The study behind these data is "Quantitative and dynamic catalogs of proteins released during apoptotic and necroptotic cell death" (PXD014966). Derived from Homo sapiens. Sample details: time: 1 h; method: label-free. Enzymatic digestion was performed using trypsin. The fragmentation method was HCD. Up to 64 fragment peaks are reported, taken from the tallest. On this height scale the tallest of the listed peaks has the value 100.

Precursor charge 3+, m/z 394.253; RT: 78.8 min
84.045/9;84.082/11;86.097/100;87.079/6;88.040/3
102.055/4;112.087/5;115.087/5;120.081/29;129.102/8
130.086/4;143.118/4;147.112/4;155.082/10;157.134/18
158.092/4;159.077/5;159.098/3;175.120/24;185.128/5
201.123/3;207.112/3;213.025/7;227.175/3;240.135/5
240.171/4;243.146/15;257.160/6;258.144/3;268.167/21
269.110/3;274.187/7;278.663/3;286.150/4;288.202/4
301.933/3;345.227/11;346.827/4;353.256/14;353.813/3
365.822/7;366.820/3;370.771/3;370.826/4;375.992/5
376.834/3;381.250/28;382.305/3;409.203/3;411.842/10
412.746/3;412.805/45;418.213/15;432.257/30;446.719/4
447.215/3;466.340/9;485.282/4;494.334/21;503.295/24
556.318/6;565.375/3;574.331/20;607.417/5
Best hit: IPGIIIAASAVR
How sure: confident, 99%
Formula: C54H97N15O14
Calculated monoisotopic mass: 1179.7339 Da
Matched intensity: 64%
Backbone bonds with an ion: 9 of 11
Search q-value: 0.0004
Protein's organism: Homo sapiens
Residues whose order the peaks leave open: I1-G3
Fragment matches: 86.097 -> immonium L/I, 112.087 -> immonium R-NH3, 155.082 -> int(PG), 157.134 -> int(IA-CO), 158.092 -> y1-NH3, 159.077 -> int(AS), 175.120 -> y1, 185.128 -> int(IA), 227.175 -> int(II), 240.135 -> int(SAV-H2O), 240.171 -> a3, 243.146 -> y5-H2O++, 257.160 -> y2-NH3, 258.144 -> int(SAV), 268.167 -> b3, 274.187 -> y2, 278.663 -> y6-H2O++, 345.227 -> y3, 353.256 -> a4, 381.250 -> b4, 432.257 -> y4, 466.340 -> a5, 485.282 -> y5-H2O, 494.334 -> b5, 503.295 -> y5, 556.318 -> y6-H2O, 565.375 -> int(PGIIIA), 574.331 -> y6, 607.417 -> b6